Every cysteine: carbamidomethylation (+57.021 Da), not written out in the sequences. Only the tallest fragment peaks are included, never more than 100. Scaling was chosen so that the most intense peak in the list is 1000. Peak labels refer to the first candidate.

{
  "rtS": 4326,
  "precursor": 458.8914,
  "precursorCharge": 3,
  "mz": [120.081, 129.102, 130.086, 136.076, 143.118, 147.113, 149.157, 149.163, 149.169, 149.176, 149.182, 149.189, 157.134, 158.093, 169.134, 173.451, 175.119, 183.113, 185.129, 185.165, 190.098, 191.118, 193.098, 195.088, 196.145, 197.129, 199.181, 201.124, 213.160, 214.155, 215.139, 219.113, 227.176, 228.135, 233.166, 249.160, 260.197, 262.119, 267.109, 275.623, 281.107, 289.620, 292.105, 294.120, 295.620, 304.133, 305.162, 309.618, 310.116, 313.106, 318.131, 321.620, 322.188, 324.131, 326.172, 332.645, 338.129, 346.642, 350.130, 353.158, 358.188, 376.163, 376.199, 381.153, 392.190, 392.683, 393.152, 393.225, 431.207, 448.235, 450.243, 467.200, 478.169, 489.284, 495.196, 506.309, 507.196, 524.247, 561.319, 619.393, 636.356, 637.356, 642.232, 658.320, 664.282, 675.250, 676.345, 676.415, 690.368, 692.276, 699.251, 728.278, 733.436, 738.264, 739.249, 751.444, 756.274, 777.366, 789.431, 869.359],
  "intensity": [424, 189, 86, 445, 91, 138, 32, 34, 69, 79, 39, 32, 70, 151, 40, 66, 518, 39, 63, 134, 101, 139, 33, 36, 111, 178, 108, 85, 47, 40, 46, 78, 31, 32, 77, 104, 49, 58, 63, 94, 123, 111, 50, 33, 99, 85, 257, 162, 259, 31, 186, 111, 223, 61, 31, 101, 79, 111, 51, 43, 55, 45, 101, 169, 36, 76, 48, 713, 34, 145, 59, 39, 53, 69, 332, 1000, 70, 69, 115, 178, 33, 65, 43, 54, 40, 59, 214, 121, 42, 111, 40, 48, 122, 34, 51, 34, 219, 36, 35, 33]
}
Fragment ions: 175.12 (y_1), 322.19 (y_2), 393.23 (y_3), 506.31 (y_4), 619.39 (y_5), 676.42 (y_6), 733.44 (y_7), 310.12 (b_3), 381.15 (b_4), 495.20 (b_5), 642.23 (b_6), 321.62 (b_6++), 699.25 (b_7), 350.13 (b_7++), 756.27 (b_8), 869.36 (b_9), 158.09 (y_1-NH3), 305.16 (y_2-NH3), 376.20 (y_3-NH3), 489.28 (y_4-NH3), 292.11 (b_3-H2O), 478.17 (b_5-NH3), 313.11 (b_6-NH3++), 692.28 (b_8-CH4SO), 738.26 (b_8-H2O), 739.25 (b_8-NH3), 353.16 (a_4), 467.20 (a_5), 728.28 (a_8), 157.13 (int LA-CO), 185.13 (int LA), 191.12 (int AF-CO), 195.09 (int GH), 199.18 (int IL-CO), 219.11 (int AF), 227.18 (int IL), 228.14 (int GGI), 120.08 (imm F)
Top hit: DGHANM(ox)GGILAFR, 99%
Modified residues: oxidation on M6
Formula: C58H91N19O18S
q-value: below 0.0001
Species: Fusobacterium nucleatum

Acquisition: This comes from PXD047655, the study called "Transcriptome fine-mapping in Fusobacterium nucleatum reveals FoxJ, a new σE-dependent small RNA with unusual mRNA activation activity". The sample material stems from Fusobacterium nucleatum subsp. nucleatum ATCC 23726. Sample details: strain: ATCC 23726; material: cells; genome: NZ_CP028109.1. Digestion: trypsin. Fragment spectra were generated by HCD and measured on Orbitrap Fusion.